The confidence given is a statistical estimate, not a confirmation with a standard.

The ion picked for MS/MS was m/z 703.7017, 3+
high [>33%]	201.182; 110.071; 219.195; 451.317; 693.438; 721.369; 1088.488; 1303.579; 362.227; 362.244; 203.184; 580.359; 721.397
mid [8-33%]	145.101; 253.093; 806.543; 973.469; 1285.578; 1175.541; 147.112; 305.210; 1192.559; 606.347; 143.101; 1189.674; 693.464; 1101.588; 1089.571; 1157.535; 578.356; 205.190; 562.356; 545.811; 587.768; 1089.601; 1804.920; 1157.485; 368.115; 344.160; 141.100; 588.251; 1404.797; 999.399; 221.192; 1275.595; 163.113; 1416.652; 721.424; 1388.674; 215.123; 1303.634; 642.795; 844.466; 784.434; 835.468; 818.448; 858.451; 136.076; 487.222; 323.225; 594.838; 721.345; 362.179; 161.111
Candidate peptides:
  [+304.2054]-GPFDHDDSQILEK[+304.2054], 0.99
Modified residues: an iTRAQ 8-plex tag on the N-terminus and an iTRAQ 8-plex tag on K13
Formula: C79[13C]14H145N23[15N]2O30
Calculated mass: 2108.1000 Da
Error: -7.9 ppm
Matched intensity: 45%
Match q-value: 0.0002
Order not shown by the fragments: P2-F3
Interpreted peaks:
y1	451.317
y2	580.359
y3	693.438
y4	806.543
b1	362.227
b3	606.347
b4	721.369
b5	858.451
b6	973.469
b7	1088.488
b8	1175.541
b9	1303.579
b10	1416.652
y2-H2O	562.356
b8-H2O	1157.535
b9-H2O	1285.578
a3	578.356
a10	1388.674
internal DH	253.093
immonium H	110.071
intact tag	305.210

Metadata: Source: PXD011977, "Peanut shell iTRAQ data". Species sampled: Arachis hypogaea. Sample conditions: run type: fraction series; material: shell; extract: high-pH reversed-phase peptide fraction; itraq channels: mixed treatment conditions. The protease here was trypsin. Instrument: TripleTOF 5600.